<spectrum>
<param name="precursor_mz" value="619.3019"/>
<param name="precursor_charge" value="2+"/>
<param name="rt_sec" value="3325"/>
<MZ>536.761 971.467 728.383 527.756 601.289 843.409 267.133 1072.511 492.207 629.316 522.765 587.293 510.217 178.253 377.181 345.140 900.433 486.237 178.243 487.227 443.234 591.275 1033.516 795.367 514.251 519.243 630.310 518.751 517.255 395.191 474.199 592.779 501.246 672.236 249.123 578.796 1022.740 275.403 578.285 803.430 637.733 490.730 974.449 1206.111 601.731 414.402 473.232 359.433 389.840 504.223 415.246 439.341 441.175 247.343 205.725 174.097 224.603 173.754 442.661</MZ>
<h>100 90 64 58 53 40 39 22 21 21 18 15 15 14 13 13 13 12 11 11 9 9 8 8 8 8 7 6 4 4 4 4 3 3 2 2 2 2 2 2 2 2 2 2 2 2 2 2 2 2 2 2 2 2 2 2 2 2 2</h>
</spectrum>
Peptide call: RTGQWVDGATF (99%)
Modifications: none; Calculated mass: 1236.5887 Da; Precursor mass error: +0.4 ppm; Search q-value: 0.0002; Protein match: C-type lectin domain family 2 member B (CLEC2B, Q92478); Residues: 101-111; Neutral mass: 1236.589 Da; Order not fixed by the main ion series: R1-Q4
Peak identities:
249.123: y2-H2O
267.133: y2
345.140: int. DGAT
377.181: y4-H2O
395.191: y4
443.234: b4
486.237: b9++
492.207: y5-H2O
510.217: y5
527.756: b10-H2O++
536.761: b10++
591.275: y6-H2O
629.316: b5
728.383: b6
795.367: y7
843.409: b7
900.433: b8
971.467: b9
1072.511: b10

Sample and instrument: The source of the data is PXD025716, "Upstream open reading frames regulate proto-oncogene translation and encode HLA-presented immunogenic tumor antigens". Sample organism: Homo sapiens. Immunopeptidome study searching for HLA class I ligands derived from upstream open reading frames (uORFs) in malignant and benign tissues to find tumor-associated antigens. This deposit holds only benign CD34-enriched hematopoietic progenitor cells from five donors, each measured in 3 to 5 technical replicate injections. Experimental condition: material: CD34-enriched hematopoietic progenitor cells from mobilized blood; clinical group: benign (no hematological malignancy); extract: HLA class I peptides (W6/32 immunoaffinity); method: nano-LC-MS/MS, Orbitrap Fusion Lumos, CID, positive. The peptides were measured without protease digestion. The experiment used CID for fragmentation.